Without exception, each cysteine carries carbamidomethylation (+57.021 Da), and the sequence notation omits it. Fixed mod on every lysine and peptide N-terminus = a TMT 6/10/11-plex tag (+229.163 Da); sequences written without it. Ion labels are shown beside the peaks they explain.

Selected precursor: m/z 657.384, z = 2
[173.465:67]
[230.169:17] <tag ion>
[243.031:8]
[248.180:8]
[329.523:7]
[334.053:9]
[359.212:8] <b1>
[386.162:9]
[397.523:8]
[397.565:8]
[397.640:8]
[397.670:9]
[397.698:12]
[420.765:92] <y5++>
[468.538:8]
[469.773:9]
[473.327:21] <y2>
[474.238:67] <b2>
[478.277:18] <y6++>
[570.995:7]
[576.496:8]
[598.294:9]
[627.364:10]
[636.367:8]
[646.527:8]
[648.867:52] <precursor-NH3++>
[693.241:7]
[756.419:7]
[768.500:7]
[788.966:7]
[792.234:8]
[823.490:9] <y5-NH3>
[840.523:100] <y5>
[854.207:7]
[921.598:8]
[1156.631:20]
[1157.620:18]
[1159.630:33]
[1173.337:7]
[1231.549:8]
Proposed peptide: EDPNRPK
Confidence in the match: medium, 70%
Could also be: something unlisted (very low, 30%)
Measured neutral mass: 1312.753 Da

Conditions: The origin of the sample is Thermochaetoides thermophila. Sample conditions: strain: CGMCC 3.17990; material: mycelium; medium: CCM medium; time: 3 days growth; temperature: 30, 50 and 55 °C mixed in one TMT set; fraction: 9. For digestion, trypsin was used. Acquisition: HCD on Q Exactive Plus.